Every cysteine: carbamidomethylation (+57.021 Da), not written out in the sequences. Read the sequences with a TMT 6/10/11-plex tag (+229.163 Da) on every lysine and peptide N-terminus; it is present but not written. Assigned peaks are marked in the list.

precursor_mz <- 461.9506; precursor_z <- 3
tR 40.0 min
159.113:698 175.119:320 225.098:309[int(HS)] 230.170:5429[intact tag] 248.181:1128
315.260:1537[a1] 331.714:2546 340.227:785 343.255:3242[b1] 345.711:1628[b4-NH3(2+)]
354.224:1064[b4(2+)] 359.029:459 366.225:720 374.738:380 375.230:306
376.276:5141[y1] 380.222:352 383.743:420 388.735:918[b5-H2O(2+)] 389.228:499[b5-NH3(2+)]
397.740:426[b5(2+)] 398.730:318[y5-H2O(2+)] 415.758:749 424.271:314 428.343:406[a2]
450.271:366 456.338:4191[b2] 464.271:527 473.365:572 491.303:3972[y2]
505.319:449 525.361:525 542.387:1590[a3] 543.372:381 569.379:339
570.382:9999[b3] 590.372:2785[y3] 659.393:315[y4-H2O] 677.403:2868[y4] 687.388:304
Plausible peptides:
- ILNHSVDK (99%)
Modified residues: only the fixed ones; Molecular formula: C56[13C]8H108N14[15N]2O17; Calculated monoisotopic mass: 1382.8287 Da; Error: +0.9 ppm; Intensity explained: 79%; Neutral mass: 1382.830 Da; Order not shown by the fragments: none

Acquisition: The biological source of the sample is Cricetulus griseus. Conditions of this sample: tmt channels: CHO-K1-IgG cells, CHL-YN-IgG cells, lung tissue (triplicates); fraction: 12. Digested with trypsin. Mass spectrometer Orbitrap Fusion Lumos, fragmentation HCD.